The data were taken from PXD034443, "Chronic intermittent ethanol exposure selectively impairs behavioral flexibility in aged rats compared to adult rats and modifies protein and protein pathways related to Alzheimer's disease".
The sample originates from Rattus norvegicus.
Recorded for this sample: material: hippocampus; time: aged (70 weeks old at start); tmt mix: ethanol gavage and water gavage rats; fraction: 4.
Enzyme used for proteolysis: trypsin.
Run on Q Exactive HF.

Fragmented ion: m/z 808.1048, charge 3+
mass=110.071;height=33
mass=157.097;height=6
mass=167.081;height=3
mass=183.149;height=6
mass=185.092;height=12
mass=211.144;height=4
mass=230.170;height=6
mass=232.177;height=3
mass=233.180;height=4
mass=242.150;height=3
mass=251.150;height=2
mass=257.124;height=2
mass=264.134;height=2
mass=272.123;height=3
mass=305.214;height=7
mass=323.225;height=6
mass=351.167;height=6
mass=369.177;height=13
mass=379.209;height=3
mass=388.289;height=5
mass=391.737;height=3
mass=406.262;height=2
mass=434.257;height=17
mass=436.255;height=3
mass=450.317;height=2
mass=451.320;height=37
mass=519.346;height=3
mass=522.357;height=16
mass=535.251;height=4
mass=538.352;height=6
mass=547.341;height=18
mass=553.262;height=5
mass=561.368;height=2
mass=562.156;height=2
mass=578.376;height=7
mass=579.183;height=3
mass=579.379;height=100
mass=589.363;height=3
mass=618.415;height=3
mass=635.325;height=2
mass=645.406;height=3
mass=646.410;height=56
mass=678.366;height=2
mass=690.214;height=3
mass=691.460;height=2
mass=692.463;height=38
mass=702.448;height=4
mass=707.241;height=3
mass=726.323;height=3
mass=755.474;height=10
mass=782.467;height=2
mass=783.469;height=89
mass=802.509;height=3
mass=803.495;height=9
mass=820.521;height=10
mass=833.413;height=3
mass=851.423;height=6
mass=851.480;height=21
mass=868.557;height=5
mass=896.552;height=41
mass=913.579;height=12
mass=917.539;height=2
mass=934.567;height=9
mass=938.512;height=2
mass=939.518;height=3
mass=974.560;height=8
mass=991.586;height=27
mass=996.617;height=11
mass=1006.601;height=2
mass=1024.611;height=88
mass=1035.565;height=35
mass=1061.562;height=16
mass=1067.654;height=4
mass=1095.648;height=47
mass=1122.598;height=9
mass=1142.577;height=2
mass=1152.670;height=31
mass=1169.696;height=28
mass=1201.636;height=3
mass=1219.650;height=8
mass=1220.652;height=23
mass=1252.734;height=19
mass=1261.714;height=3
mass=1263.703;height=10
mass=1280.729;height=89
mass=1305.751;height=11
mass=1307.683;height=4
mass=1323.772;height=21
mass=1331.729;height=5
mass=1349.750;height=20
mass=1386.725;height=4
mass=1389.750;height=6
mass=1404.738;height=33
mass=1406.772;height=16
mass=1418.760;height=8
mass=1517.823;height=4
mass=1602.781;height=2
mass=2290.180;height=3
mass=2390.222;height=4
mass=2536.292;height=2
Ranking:
#1 (tmtpro)-EIVHIQAGQC(triox)GNQIGAK(tmtpro) 45%
#2 (tmtpro)-EIVHLQAGQC(triox)GNQIGAK(tmtpro) 45%
Mass alone cannot separate the I and L versions.
Precursor neutral mass: 2421.293 Da
Peaks accounted for (best match): imm(H) 110.071 | internal IQ 242.150 | internal HI 251.150 | internal QAG 257.124 | whole tag 305.214 | internal HIQ 379.209 | a1 406.262 | b1 434.257 | y1 451.320 | a2 519.346 | y2 522.357 | b2 547.341 | y3-18 561.368 | y3 579.379 | a3 618.415 | b3 646.410 | y4 692.463 | a4 755.474 | b4 783.469 | y5-17 803.495 | y5 820.521 | a5 868.557 | b5 896.552 | y6-17 917.539 | y6 934.567 | y7-17 974.560 | y7 991.586 | a6 996.617 | b6-18 1006.601 | b6 1024.611 | a7 1067.654 | b7 1095.648 | y8 1142.577 | b8 1152.670 | a9 1252.734 | b9-17 1263.703 | b9 1280.729 | b12 1602.781